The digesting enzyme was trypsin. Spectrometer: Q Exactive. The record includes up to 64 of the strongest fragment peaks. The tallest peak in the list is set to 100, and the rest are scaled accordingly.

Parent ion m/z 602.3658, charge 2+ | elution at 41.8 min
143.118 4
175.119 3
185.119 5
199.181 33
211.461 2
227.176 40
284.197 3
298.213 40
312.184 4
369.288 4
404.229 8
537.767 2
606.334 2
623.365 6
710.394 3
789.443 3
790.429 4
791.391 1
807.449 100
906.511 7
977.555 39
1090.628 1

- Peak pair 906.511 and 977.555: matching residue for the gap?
  A residue mass of 71.037, that of alanine (A), matches the observed gap of 71.044.

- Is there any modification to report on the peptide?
  No modification to report.

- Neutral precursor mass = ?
  With 1.00728 as the proton mass, (m/z − 1.00728) × 2 = 1202.717 Da.

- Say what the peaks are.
  175.119 y1, 199.181 a2, 227.176 b2, 284.197 internal IAV, 298.213 b3, 312.184 y5 2+, 404.229 y7 2+, 606.334 y5-NH3, 623.365 y5, 710.394 y6, 789.443 y7-H2O, 790.429 y7-NH3, 807.449 y7, 906.511 y8, 977.555 y9

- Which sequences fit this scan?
  IIAVPSPHLTR
Estimated confidence: almost certain
Runners-up: nothing close

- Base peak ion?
  m/z 807.449 is identified as y7, representing the last 7 residues (PSPHLTR), charge 1+.

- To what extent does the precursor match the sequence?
  Expected m/z 602.3640; deviation +2.9 ppm.

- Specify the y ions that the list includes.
  y1, y5, y6, y7, y8 and y9.